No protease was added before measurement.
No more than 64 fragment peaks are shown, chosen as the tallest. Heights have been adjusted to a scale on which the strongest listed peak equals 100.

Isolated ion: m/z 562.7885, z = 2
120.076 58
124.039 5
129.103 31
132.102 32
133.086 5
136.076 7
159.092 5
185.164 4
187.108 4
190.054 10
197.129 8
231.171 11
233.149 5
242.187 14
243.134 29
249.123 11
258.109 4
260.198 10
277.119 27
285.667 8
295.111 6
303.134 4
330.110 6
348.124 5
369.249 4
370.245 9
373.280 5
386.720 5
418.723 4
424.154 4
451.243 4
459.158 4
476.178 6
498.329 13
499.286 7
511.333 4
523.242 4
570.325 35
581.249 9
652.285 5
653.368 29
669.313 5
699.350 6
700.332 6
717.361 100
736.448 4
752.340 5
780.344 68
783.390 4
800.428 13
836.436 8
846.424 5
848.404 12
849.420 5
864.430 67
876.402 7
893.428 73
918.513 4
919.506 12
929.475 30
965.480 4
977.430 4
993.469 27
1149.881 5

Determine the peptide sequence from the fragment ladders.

Precursor (2+) at m/z 562.7885: neutral mass 1123.562 Da.

The b series goes from the N-terminus, and its starting value is a proton (1.007):
b2 242.187: +241.180 = a gap, perhaps K + L/I
b3 370.245: +128.058 = Q
b4 499.286: +129.041 = E
b5 570.325: +71.039 = A
b6 717.361: +147.036 = M(+15.99)
b7 864.430: +147.069 = F
b8 993.469: +129.039 = E
From the last b ion to the whole peptide (MH+ - H2O): 113.09 = L/I

These singly charged ions give only part of the sequence: {241.180}QEAM(ox)FEL. Read L as L or I.

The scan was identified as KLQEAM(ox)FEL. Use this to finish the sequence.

KL weighs 241.179, for the gap of 241.180.
Its calculated mass is 1123.558 Da, and the precursor gives 1123.562.

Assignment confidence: 99%
Peaks accounted for:
| m/z | ion |
|---|---|
| 132.10 | y_1+ |
| 242.19 | b_2+ |
| 243.13 | y_2-H2O+ |
| 285.67 | b_5++ |
| 330.11 | int(EAM(ox)-H2O) |
| 348.12 | int(EAM(ox)) |
| 370.25 | b_3+ |
| 424.15 | int(M(ox)FE) |
| 476.18 | int(QEAM(ox)) |
| 499.29 | b_4+ |
| 570.33 | b_5+ |
| 699.35 | b_6-H2O+ |
| 700.33 | b_6-NH3+ |
| 717.36 | b_6+ |
| 800.43 | b_7-CH4SO+ |
| 836.44 | a_7+ |
| 846.42 | b_7-H2O+ |
| 864.43 | b_7+ |
| 929.48 | b_8-CH4SO+ |
| 965.48 | a_8+ |
| 993.47 | b_8+ |